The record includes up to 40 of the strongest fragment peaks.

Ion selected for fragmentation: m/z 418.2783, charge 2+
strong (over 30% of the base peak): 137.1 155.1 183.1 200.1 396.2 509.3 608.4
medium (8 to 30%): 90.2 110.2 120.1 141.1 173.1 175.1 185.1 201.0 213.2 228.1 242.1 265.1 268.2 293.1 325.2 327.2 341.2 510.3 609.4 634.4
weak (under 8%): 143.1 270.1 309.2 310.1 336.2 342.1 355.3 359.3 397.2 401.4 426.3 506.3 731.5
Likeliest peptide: NLVLAGIK[Label:13C(6)15N(2)]
Estimated confidence: firm
Calculated mass: 834.5418 Da
Explained intensity: 58%
Bonds covered: 6 of 7
Organism: Homo sapiens
Order not fixed by the main ion series: N1-L2
Peak annotations: 155.1 = y1; 268.2 = y2; 325.2 = y3; 396.2 = y4; 509.3 = y5; 608.4 = y6; 228.1 = b2; 327.2 = b3; 137.1 = y1-H2O; 309.2 = b3-H2O; 200.1 = a2; 397.2 = y4 M+1; 510.3 = y5 M+1; 609.4 = y6 M+1

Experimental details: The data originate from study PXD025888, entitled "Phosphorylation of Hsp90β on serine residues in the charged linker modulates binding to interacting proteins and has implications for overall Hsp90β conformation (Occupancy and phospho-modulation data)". The origin of the sample is Homo sapiens. Recorded on Orbitrap Fusion. Fragment tolerance: 0.5 m/z.